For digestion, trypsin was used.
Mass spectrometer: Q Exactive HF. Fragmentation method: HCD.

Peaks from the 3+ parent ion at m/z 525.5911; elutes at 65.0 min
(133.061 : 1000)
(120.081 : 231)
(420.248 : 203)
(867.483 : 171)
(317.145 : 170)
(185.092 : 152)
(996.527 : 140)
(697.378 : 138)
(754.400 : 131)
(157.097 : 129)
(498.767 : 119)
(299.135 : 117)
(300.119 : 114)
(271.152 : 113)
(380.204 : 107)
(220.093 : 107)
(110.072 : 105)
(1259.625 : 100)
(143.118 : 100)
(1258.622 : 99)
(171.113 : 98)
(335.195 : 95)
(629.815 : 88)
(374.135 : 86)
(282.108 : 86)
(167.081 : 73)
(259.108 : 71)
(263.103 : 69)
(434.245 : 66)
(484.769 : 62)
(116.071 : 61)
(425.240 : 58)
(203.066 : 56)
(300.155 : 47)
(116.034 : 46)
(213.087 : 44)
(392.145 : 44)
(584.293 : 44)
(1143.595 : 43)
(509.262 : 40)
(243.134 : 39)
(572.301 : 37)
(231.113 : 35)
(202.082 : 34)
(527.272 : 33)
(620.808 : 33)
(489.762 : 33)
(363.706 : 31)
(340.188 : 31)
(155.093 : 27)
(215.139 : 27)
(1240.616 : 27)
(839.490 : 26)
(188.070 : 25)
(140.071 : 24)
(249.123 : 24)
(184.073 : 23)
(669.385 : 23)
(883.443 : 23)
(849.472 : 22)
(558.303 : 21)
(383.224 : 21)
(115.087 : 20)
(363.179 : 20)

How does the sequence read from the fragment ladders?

Taking the precursor at m/z 525.5911 with its charge of 3+, we get a neutral mass of 1573.751 Da.

y ladder as read from the C-terminus, with water plus a proton (19.018) as the base:
y1 133.061: +114.043 = N
y2 220.093: +87.032 = S
y3 317.145: +97.052 = P
Interval from the last y ion to the full peptide (MH+): 1257.61 = residues not identified by this step

b series, reading in from the N-terminus, initial value a proton (1.007):
b? 380.204: +379.197 = residues not identified by this step
b? 527.272: +147.068 = F
b? 584.293: +57.021 = G
b? 697.378: +113.085 = L/I
b? 754.400: +57.022 = G
b? 867.483: +113.083 = L/I
b? 996.527: +129.044 = E
b? 1143.595: +147.068 = F
b? 1258.622: +115.027 = D
From the final b ion to the full peptide (MH+, water subtracted): 298.13 = residues not identified by this step

Combined: <gap 379.197>FGLGLEFDPSN. These steps give only the mass of each gap. Read L as L or I.

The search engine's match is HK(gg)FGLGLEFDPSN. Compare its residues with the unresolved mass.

379.197 = HK(gg) (calculated 379.197)
Total: 1573.753 Da calculated, 1573.751 Da from the precursor.

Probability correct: 99%
Annotation: {"imm. H": 110.07, "y1-NH3": 116.03, "imm. F": 120.08, "y1": 133.06, "int(GL-CO)": 143.12, "int(PS-CO)": 157.10, "int(PS-H2O)": 167.08, "int(GL)": 171.11, "int(PS)": 185.09, "y2-H2O": 202.08, "y2-NH3": 203.07, "int(DP)": 213.09, "int(LE-CO)": 215.14, "y2": 220.09, "int(LE)": 243.13, "int(FD)": 263.10, "y3-H2O": 299.14, "y3-NH3": 300.12, "int(GLE)": 300.16, "y3": 317.15, "b5-H2O++": 340.19, "b2-NH3": 363.18, "int(EFD-H2O)": 374.14, "b2": 380.20, "int(EFD)": 392.15, "b7-H2O++": 425.24, "b7++": 434.25, "b8-H2O++": 489.76, "b8++": 498.77, "b3-H2O": 509.26, "b3": 527.27, "b9++": 572.30, "b4": 584.29, "b10-H2O++": 620.81, "b10++": 629.82, "a5": 669.39, "b5": 697.38, "b6": 754.40, "a7": 839.49, "b7-H2O": 849.47, "b7": 867.48, "b8": 996.53, "b9": 1143.60, "b10-H2O": 1240.62, "b10": 1258.62, "b10 M+1": 1259.63}